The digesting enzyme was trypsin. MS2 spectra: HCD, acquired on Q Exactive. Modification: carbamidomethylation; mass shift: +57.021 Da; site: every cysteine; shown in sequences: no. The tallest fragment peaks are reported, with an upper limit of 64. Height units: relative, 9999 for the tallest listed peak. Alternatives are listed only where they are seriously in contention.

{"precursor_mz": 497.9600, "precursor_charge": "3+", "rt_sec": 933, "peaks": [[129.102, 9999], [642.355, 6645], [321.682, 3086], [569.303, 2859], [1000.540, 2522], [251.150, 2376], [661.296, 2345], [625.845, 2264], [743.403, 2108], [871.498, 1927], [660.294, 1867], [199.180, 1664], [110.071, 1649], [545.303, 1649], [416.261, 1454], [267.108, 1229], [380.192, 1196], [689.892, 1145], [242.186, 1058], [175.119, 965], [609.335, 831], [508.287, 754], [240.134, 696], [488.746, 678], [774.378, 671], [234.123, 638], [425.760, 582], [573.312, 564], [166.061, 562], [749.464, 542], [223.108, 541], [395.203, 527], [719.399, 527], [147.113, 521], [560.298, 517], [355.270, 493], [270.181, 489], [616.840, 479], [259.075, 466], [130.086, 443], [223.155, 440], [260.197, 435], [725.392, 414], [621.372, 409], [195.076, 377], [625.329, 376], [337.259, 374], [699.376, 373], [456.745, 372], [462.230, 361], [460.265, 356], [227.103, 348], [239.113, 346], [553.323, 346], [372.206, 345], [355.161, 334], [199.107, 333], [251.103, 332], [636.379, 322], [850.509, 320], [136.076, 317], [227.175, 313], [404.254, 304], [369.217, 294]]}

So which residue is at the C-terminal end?
R, that is, arginine.

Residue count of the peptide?
It contains 12 residues.

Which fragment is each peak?
  175.119 y1 +R
  416.261 y3 +QL
  545.303 y4 +E
  642.355 y5 +P
  321.682 y5 2+
  743.403 y6 +T
  372.206 y6 2+
  871.498 y7 +K
  1000.540 y8 +E
  569.303 y9 2+ +H
  625.845 y10 2+ +L
  689.892 y11 2+ +K
  460.265 y11 3+
  242.186 b2 +LK
  355.270 b3 +L
  621.372 b5 +HE
  749.464 b6 +K
  850.509 b7 +T
  425.760 b7 2+
  625.329 y5-NH3
  725.392 y6-H2O
  560.298 y9-H2O 2+
  616.840 y10-H2O 2+
  337.259 b3-H2O
  199.107 internal TP
  223.155 internal LH-CO
  227.103 internal PE
  239.113 internal HE-CO
  251.150 internal LH
  267.108 internal HE
  355.161 internal PEQ
  380.192 internal LHE
  395.203 internal HEK
  508.287 internal KLHE
  110.071 immonium H

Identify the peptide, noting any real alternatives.
- LKLHEKTPEQLR (prob. 0.99)